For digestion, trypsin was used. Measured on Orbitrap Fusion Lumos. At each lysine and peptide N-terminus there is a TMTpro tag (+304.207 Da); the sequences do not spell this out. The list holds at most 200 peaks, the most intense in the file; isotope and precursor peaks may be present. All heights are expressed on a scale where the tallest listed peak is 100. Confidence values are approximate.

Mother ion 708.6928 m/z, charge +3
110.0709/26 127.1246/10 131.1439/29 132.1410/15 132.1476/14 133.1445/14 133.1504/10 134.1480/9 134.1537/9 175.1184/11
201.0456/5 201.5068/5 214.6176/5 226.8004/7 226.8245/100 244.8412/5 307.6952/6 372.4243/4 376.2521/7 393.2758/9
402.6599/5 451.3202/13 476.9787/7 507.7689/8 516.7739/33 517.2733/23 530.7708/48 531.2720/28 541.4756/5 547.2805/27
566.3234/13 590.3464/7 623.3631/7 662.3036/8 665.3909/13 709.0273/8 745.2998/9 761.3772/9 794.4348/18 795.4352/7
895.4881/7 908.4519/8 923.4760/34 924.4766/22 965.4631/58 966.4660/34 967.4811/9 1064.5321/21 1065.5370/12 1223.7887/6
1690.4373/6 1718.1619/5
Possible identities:
#1 AW[+3.9949]VEEHVGFVDSAVDR - good
Modified residues: oxidation to kynurenine on W2
Formula: C88[13C]7H143N23[15N]2O30
Calculated mass: 2123.0608 Da
Error: -2.0 ppm
Explained intensity: 63%
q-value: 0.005
Ions assigned: 175.1184 y1, 547.2805 y5, 662.3036 y6, 761.3772 y7, 908.4519 y8, 965.4631 y9, 1064.5321 y10, 376.2521 b1, 566.3234 b2, 665.3909 b3, 794.4348 b4, 923.4760 b5, 530.7708 b6++, 110.0709 imm H, 127.1246 reporter, 131.1439 reporter, 132.1410 reporter, 132.1476 reporter, 133.1445 reporter, 133.1504 reporter, 134.1480 reporter, 134.1537 reporter, 531.2720 b6++ isotope, 795.4352 b4 isotope, 924.4766 b5 isotope, 966.4660 y9 isotope, 1065.5370 y10 isotope